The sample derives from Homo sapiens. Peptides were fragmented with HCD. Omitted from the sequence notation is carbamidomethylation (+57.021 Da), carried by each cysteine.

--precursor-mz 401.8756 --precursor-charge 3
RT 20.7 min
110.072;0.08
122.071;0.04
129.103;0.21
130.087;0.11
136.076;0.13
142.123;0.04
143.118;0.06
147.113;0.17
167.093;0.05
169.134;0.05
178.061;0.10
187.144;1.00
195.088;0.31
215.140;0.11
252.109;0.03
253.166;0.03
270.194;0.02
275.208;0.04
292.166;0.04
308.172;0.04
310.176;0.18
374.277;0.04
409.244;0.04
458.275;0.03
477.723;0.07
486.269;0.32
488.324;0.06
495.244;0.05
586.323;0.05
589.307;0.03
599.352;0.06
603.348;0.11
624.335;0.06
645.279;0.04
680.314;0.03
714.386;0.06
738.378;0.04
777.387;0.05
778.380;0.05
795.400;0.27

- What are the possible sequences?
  {"TLGHGNGGTVYK": "99%"}

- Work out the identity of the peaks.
  Imm-H 110.072, y(1)-H2O 129.103, y(1)-NH3 130.087, Imm-Y 136.076, y(1) 147.113, int(GH-CO) 167.093, a(2) 187.144, int(GH) 195.088, b(2) 215.140, int(GHG) 252.109, y(2)-H2O 292.166, int(LGH) 308.172, y(2) 310.176, y(3) 409.244, y(10)(2+) 495.244, y(6) 624.335, y(7) 738.378, y(8)-H2O 777.387, y(8)-NH3 778.380, y(8) 795.400